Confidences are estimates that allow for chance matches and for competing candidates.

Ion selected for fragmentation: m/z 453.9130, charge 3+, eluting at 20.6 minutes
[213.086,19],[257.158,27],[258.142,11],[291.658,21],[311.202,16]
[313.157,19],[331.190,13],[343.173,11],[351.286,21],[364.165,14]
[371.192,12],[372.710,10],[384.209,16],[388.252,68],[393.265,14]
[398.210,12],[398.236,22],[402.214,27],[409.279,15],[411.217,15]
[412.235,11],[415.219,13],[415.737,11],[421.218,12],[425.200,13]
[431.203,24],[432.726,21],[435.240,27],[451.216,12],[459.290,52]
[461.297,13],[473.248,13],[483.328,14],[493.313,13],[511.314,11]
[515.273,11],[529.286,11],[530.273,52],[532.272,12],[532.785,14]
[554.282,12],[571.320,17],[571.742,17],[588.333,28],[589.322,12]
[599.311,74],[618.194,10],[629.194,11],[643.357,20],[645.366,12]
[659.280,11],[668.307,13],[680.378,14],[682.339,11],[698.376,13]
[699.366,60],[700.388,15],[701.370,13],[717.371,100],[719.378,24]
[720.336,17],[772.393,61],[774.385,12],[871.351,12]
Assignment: C(cam)KLAGLEEALQK
Assignment confidence: 99%
Modified residues: carbamidomethylation on C1; Elemental formula: C58H102N16O19S; Bonds covered: 7 of 11; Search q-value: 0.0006; Species: Homo sapiens; Neutral mass: 1358.717 Da
Assigned peaks: y3 388.25 | y4 459.29 | y5 588.33 | y6 717.37 | y7++ 415.74 | b3 402.21 | b4 473.25 | b5 530.27 | b6 643.36 | b7 772.39 | b8++ 451.22 | y2-H2O 257.16 | y2-NH3 258.14 | y6-H2O 699.37 | y8-H2O++ 435.24 | b3-H2O 384.21 | internal AGLE 371.19

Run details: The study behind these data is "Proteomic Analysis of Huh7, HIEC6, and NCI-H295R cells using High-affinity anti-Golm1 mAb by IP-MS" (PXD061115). Taxonomy: Homo sapiens. Sample conditions: strain: HIEC-6; treatment: control IgG pull-down; extract: immunoprecipitation. Digest: trypsin. Source instrument: Bruker Daltonics timsTOF series.